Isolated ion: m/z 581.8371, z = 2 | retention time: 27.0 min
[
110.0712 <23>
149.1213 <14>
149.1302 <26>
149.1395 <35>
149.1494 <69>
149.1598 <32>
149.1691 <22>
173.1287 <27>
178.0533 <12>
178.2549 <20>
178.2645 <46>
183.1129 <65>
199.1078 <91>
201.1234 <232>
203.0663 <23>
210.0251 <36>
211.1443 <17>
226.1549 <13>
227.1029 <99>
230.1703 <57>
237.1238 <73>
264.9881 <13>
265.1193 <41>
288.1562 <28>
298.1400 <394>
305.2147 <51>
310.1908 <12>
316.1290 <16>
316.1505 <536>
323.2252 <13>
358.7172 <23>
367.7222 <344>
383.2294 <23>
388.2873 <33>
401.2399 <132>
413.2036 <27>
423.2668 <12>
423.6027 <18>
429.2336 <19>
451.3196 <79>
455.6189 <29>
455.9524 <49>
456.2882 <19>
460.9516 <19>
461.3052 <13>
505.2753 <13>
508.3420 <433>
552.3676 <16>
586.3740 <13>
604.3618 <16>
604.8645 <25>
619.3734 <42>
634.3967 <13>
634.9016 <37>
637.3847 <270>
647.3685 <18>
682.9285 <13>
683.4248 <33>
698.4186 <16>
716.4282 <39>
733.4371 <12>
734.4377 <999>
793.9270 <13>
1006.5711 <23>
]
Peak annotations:
m/z 451.32: y1 +K(tmtpro)
m/z 508.34: y2 +G
m/z 637.38: y3 +E
m/z 734.44: y4 +P
m/z 367.72: y4²⁺
m/z 201.12: b2 +LS
m/z 316.15: b3 +D
m/z 429.23: b4 +I
m/z 619.37: y3-H2O
m/z 716.43: y4-H2O
m/z 358.72: y4-H2O²⁺
m/z 183.11: b2-H2O
m/z 298.14: b3-H2O
m/z 173.13: a2
m/z 288.16: a3
m/z 401.24: a4
m/z 199.11: int. PE-CO
m/z 203.07: int. SD
m/z 211.14: int. IP
m/z 227.10: int. PE
m/z 413.20: int. SDIP
m/z 305.21: cleaved tag
Plausible peptides: {"LSDIPEGK(tmtpro)": 0.99}
PTMs: a TMTpro tag on K8
Chemical formula: C45[13C]7H88N10[15N]2O17
Monoisotopic mass: 1161.6566 Da
Precursor mass error: +2.6 ppm
Explained intensity: 79%
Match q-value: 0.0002
Source protein: Cytochrome b-c1 complex subunit Rieske, mitochondrial (Uqcrfs1, Q9CR68)
Residues: 156-163
Measured neutral mass: 1161.660 Da
Order taken from the database: L1-S2

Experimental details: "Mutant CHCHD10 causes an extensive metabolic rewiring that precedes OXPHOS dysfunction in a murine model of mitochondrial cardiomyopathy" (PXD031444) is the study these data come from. Sample: Mus musculus. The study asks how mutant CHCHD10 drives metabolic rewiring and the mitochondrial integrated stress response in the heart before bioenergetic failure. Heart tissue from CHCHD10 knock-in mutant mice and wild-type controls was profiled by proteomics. Conditions of this sample: material: heart. The protease used was trypsin. For these measurements the instrument was Orbitrap Fusion Lumos and fragmentation was done by HCD.